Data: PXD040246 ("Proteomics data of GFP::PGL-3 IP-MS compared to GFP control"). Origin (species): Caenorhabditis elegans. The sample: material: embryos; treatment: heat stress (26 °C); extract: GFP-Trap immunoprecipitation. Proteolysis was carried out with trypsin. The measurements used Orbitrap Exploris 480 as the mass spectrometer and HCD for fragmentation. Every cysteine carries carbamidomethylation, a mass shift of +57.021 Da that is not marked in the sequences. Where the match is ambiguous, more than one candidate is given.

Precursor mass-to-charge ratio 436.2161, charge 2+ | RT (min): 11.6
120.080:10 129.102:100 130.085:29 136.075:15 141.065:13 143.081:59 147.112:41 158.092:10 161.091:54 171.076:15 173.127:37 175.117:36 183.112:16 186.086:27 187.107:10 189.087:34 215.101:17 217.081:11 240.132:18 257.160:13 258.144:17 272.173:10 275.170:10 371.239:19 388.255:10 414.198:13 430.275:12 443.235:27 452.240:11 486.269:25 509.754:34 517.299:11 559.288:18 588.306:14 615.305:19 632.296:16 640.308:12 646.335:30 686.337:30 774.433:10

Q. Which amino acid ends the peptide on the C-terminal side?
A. R = arginine.

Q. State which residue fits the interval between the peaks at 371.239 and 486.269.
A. That is a gap of 115.030, so it matches aspartate (D) (residue mass 115.027).

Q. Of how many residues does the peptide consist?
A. 8 residues long.

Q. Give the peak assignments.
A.
175.12 y1
272.17 y2
371.24 y3
486.27 y4
615.31 y5
686.34 y6
186.09 b2
158.09 a2

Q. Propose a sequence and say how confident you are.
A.
  ANAEDVPR - 0.99

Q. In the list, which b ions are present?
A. b2.

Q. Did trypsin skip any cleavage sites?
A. No, none.